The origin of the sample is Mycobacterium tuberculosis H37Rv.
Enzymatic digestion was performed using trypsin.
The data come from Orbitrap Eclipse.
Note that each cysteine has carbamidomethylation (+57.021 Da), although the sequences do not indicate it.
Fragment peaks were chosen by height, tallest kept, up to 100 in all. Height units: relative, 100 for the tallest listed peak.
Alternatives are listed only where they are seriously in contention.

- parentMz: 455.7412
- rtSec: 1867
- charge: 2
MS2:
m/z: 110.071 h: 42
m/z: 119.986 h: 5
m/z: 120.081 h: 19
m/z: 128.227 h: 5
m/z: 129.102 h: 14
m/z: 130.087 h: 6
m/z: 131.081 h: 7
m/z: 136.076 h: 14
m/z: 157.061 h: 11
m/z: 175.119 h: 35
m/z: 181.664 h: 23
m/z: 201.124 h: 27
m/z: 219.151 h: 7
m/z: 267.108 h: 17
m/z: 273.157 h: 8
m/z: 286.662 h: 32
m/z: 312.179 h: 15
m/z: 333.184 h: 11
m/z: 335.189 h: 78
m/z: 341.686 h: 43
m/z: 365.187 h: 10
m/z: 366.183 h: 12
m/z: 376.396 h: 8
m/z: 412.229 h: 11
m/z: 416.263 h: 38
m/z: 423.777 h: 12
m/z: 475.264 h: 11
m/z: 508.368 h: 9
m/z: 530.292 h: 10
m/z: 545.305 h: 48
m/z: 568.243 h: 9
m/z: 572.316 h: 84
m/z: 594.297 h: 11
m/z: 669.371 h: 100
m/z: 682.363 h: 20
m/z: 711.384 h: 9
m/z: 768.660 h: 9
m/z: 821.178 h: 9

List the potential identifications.
DIHEGIAR (95%)

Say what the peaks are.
{"110.071": "imm H", "175.119": "y(1)", "201.124": "a(2)", "273.157": "y(5)^2", "341.686": "y(6)^2", "366.183": "b(3)", "416.263": "y(4)", "545.305": "y(5)", "682.363": "y(6)"}

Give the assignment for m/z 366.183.
Ion b(3) is the peak at m/z 366.183: the first 3 residues (DIH), charge 1+.

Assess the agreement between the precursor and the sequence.
The m/z calculates to 455.7407, so the error is +1.1 ppm.